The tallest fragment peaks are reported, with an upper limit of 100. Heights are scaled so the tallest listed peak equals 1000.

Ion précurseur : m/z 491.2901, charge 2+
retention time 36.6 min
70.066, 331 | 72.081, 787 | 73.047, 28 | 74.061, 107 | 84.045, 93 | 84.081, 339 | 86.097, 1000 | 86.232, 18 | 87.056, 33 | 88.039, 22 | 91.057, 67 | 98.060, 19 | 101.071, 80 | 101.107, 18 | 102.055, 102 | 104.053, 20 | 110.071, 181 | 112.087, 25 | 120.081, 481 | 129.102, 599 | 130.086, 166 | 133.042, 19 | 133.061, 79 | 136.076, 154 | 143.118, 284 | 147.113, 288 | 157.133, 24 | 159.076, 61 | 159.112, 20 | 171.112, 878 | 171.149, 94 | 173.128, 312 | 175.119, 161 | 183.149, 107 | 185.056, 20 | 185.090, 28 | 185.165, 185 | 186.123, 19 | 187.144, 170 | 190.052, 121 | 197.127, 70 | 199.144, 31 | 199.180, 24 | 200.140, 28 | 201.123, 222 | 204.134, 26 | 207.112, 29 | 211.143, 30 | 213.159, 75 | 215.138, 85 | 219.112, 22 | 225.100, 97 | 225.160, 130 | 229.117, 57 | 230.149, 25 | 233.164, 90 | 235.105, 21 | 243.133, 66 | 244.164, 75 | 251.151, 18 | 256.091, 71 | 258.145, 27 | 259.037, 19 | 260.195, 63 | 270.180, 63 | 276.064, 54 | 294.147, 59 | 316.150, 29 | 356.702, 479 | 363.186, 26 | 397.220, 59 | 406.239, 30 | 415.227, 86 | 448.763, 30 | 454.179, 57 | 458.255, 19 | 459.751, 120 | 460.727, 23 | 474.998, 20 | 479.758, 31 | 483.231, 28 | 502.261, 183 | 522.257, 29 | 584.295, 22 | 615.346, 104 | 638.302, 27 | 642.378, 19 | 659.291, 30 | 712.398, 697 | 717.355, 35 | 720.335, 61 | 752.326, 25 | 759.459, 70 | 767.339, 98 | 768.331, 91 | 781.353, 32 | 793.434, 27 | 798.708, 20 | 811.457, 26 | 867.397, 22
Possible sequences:
* VAVPLSGPGGK (0.99)
Chemical formula: C44H76N12O13 | Theoretical neutral mass: 980.5655 Da | Matched intensity: 61% | Backbone bonds with an ion: 7 of 10
Fragment ions: 147.113 y1 +K, 204.134 y2 +G, 415.227 y5 +GPG, 502.261 y6 +S, 615.346 y7 +L, 712.398 y8 +P, 356.702 y8^2, 406.239 y9^2 +V, 171.112 b2 +VA, 270.180 b3 +V, 129.102 y1-H2O, 130.086 y1-NH3, 186.123 y2-H2O, 143.118 a2, 173.128 int(LS-CO), 183.149 int(PL-CO), 197.127 int(VP), 201.123 int(LS), 211.143 int(PL), 258.145 int(LSG), 70.066 imm P, 72.081 imm V, 84.081 imm K-NH3, 86.097 imm L/I, 101.107 imm K

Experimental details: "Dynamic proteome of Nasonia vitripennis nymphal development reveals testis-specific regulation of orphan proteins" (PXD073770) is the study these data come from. The material is from Nasonia vitripennis. Proteins were cut into peptides with trypsin. The mass spectrometer was Q Exactive HF.